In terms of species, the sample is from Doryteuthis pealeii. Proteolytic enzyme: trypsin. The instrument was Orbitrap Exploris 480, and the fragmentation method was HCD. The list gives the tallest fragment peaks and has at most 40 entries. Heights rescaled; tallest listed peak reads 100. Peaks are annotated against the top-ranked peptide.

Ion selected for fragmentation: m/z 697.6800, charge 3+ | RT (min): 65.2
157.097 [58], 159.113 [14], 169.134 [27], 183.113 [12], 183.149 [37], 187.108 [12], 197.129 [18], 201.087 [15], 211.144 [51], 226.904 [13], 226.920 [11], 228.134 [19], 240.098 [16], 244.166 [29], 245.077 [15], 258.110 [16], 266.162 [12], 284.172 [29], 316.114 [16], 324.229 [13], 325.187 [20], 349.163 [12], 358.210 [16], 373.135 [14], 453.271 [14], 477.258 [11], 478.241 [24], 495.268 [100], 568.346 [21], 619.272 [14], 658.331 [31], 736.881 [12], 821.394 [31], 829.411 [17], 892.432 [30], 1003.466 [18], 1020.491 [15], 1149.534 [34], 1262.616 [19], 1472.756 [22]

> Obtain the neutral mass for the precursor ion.
M = (m/z − 1.00728) × 3 = 2090.018 Da.

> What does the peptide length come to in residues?
The peptide is 18 residues long.

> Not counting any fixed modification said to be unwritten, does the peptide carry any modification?
Yes, the peptide bears deamidation on N5.

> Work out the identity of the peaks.
284.172 → y2 +HK
495.268 → y4 +PN
658.331 → y5 +Y
821.394 → y6 +Y
892.432 → y7 +A
1020.491 → y8 +Q
1149.534 → y9 +E
1262.616 → y10 +I
1472.756 → y12 +PL
736.881 → y12(2+)
157.097 → b2 +VG
228.134 → b3 +A
619.272 → b6 +EN(+0.98)F
829.411 → b8 +PL
266.162 → y2-18
477.258 → y4-18
478.241 → y4-17
1003.466 → y8-17
183.149 → internal PL-28
201.087 → internal AE
211.144 → internal PL
240.098 → internal EQ-18
245.077 → internal EN(+0.98)
258.110 → internal EQ
316.114 → internal AEN(+0.98)
324.229 → internal PLI
349.163 → internal PNH
358.210 → internal FPL
373.135 → internal GAEN(+0.98)
453.271 → internal PLIE

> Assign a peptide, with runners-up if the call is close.
VGAEN(+0.98)FPLIEQAYYPNHK
Confidence: 0.95
Runners-up: none found

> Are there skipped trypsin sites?
Missed cleavages: none.

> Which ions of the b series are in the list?
b2, b3, b6 and b8.

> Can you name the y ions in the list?
y2, y4, y5, y6, y7, y8, y9, y10 and y12.

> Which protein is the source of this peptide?
Synapsin-1 (O76323), residues 216 to 233; the same sequence is also encoded elsewhere (other genes: 1).